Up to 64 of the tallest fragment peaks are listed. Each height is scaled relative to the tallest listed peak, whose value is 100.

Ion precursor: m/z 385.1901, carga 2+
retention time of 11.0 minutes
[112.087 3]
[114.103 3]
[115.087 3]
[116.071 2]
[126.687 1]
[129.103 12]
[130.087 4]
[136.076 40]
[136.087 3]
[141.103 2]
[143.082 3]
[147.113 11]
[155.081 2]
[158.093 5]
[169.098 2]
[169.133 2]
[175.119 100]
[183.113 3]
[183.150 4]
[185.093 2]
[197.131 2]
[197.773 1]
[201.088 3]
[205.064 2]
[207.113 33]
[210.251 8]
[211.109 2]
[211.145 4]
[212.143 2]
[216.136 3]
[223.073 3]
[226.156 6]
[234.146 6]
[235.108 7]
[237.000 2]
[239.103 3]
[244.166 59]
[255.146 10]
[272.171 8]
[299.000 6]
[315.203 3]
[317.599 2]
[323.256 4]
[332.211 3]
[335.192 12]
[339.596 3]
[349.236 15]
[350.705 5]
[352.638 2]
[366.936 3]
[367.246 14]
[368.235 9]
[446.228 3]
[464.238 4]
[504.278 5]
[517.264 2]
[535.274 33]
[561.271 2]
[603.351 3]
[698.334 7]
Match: AYAETSK (confidence 99%)
Elemental formula: C33H52N8O13 | Matched intensity: 35% | Backbone bonds with an ion: 6 of 6 | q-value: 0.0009 | Species: Homo sapiens | Observed mass: 768.366 Da
Labelled peaks: 136.076 [immonium Y], 207.113 [a2], 535.274 [y5], 335.192 [y3], 129.103 [y1-H2O], 147.113 [y1], 235.108 [b2], 698.334 [y6], 234.146 [y2], 464.238 [y4], 130.087 [y1-NH3], 446.228 [y4-H2O], 216.136 [y2-H2O], 517.264 [y5-H2O]

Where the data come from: Sample source (organism): Homo sapiens. Proteolysis was carried out with trypsin. MS instrument: LTQ Orbitrap | fragmentation: HCD.